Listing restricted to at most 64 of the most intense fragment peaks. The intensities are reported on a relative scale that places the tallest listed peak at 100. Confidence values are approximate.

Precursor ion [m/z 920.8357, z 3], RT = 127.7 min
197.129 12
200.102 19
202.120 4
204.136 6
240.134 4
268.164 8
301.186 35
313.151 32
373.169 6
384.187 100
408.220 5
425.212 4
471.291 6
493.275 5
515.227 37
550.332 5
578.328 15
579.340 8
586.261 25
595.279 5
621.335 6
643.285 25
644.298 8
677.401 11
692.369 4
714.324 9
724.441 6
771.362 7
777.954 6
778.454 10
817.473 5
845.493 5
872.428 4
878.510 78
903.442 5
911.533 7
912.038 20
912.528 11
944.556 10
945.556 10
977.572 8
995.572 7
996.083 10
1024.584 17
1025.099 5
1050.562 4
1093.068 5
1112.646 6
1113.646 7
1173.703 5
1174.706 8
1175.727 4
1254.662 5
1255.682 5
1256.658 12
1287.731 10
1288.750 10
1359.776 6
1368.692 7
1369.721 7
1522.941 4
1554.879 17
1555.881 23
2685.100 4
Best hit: (ac)-AAQAMAGAGPAPGLPVAGGPVVPGPGVGLPGK
ID confidence: 0.99
Mods: acetylation on the N-terminus; Bonds covered: 17 of 31; Stretches of unproven order: A1-Q3, P10-A11, P12-L14, P15-A17, P20-V21, P23-G24, P25-V27, G28-L29, G31-K32
Assigned peaks:
204.136 y2
301.186 y3
471.291 y5
724.441 y8
878.510 y10
977.572 y11
1173.703 y13
1287.731 y15
1554.879 y18
777.954 y18^2+
911.533 y21^2+
995.572 y23^2+
313.151 b3
384.187 b4
515.227 b5
586.261 b6
643.285 b7
714.324 b8
197.129 internal PV
200.102 internal AQ
268.164 internal PGL
408.220 internal PGPGV
778.454 y18^2+ isotope
1555.881 y18 isotope

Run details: Source organism: Cricetulus griseus. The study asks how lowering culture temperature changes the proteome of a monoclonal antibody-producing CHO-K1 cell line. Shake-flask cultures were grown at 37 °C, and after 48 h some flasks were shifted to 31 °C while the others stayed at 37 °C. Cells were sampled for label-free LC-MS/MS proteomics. Digestion of the proteins employed trypsin. The mass spectrometer used was Orbitrap Eclipse, with HCD as the fragmentation method.